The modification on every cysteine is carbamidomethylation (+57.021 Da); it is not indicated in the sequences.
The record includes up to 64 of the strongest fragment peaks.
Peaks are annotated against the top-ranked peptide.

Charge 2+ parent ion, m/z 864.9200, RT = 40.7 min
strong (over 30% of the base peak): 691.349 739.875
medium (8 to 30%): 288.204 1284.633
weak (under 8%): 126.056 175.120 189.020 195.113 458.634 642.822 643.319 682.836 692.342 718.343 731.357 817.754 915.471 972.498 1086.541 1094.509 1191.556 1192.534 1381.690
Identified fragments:
| m/z | ion |
|---|---|
| 175.120 | y1 |
| 288.204 | y2 |
| 915.471 | y8 |
| 972.498 | y9 |
| 1086.541 | y10 |
| 1284.633 | y12 |
| 642.822 | y12(2+) |
| 1381.690 | y13 |
| 691.349 | y13(2+) |
| 739.875 | y14(2+) |
| 682.836 | y13-NH3(2+) |
| 731.357 | y14-NH3(2+) |
| 195.113 | PP internal |
| 643.319 | y12(2+) 13C |
What it could be: {"YSPPPTNGPGPNFDLR": "very high"}
Mods: none | Elemental formula: C78H113N21O24 | Calculated mass: 1727.8267 Da | Error: -0.7 ppm | Cleavages seen: 8 of 15 | Protein: Decapping and exoribonuclease protein (DXO, O77932) | Location: 70-85 | Precursor neutral mass: 1727.825 Da | Order taken from the database: Y1-S2, P5-T6, P9-D14

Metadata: The specimen is from Homo sapiens. Ions fragmented via HCD.